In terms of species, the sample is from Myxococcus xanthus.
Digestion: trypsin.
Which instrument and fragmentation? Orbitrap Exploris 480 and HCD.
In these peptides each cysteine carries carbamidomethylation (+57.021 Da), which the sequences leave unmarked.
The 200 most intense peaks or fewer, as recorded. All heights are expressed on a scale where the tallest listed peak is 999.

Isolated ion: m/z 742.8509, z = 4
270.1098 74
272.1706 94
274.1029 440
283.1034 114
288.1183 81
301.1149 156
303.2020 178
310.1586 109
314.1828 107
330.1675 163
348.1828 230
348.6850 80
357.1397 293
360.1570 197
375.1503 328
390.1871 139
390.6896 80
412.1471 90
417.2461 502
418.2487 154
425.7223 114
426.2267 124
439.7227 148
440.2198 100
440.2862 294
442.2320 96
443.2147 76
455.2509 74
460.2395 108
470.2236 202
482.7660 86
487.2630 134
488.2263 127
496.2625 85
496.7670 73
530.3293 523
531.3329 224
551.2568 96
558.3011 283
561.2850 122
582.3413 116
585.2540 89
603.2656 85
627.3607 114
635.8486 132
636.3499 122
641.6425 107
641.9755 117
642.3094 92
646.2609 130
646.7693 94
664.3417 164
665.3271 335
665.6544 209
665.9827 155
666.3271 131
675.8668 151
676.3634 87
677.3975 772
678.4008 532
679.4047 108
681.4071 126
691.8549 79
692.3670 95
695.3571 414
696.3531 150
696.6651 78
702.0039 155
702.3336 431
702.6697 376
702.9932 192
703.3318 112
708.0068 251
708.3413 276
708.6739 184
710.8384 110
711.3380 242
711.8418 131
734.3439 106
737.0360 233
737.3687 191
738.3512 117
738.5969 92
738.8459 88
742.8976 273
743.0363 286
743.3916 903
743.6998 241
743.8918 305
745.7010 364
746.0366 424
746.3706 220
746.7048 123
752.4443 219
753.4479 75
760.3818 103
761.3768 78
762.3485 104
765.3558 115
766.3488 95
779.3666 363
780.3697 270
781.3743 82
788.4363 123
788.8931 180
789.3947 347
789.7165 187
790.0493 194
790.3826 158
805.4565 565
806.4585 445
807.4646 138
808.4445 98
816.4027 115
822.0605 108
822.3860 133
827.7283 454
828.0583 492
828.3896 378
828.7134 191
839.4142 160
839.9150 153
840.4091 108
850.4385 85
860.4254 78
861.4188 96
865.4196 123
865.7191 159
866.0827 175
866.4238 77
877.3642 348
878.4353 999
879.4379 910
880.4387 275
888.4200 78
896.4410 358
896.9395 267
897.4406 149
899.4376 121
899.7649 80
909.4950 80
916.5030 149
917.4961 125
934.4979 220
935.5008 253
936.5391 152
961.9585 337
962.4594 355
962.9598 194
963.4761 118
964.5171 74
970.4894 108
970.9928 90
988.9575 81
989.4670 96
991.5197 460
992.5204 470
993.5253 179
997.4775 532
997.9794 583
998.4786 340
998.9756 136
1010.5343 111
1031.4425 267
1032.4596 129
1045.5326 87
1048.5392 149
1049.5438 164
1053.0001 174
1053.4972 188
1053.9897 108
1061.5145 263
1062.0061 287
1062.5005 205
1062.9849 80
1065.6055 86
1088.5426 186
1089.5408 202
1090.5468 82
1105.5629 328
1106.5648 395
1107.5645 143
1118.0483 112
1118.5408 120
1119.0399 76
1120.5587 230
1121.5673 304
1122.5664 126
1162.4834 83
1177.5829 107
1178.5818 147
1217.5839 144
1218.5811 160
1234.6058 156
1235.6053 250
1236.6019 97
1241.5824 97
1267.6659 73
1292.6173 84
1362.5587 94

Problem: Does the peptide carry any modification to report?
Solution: No, none to report.

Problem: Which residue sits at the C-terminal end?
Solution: R, that is, arginine.

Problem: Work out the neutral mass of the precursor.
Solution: It is 2967.374 Da, since (m/z − 1.00728) × 4 gives that value.

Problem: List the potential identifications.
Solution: SGETLDMLQAMNTGHDGSLTTLHANTPR 99%

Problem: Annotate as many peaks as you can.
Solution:
270.11	internal-GET-H2O
272.17	y2
274.10	b3
288.12	internal-GET
330.17	internal-TLD
348.18	y6++
348.69	y6++ iso1
357.14	b4-H2O
360.16	internal-LDM
375.15	b4
455.25	y8++
470.22	b5-H2O
487.26	y4
558.30	y5
585.25	b6-H2O
603.27	b6
641.64	y18+++
641.98	y18+++ iso1
642.31	y18+++ iso2
665.33	y19+++
691.85	y13++
695.36	y6
708.01	y20+++
708.34	y20+++ iso1
708.67	y20+++ iso2
738.35	p-H2O++++
738.60	p-NH3++++
738.85	p-NH3++++ iso1
745.70	y21+++
746.04	y21+++ iso1
746.37	y21+++ iso2
746.70	y21+++ iso3
760.38	y14++
788.89	y15++
808.44	y7
827.73	y23+++
828.06	y23+++ iso1
828.39	y23+++ iso2
839.41	y16++
839.92	y16++ iso1
840.41	y16++ iso2
865.42	y24+++
896.44	y17++
896.94	y17++ iso1
897.44	y17++ iso2
909.50	y8
961.96	y18++
962.46	y18++ iso1
962.96	y18++ iso2
988.96	y19-NH3++
989.47	y19-NH3++ iso1
992.52	y9-H2O
993.53	y9-H2O iso1
997.48	y19++
997.98	y19++ iso1
998.48	y19++ iso2
998.98	y19++ iso3
1010.53	y9
1053.00	y20-NH3++
1053.50	y20-NH3++ iso1
1053.99	y20-NH3++ iso2
1061.51	y20++
1118.05	y21++
1118.54	y21++ iso1
1119.04	y21++ iso2
1267.67	y12
Probably co-isolated: RDFVDEDPGMEALAVHINAK (3+), giving y6 681.41, y7 752.44, b7 877.36, b9 1031.44, y10 1065.61, b10 1162.48, b12 1362.56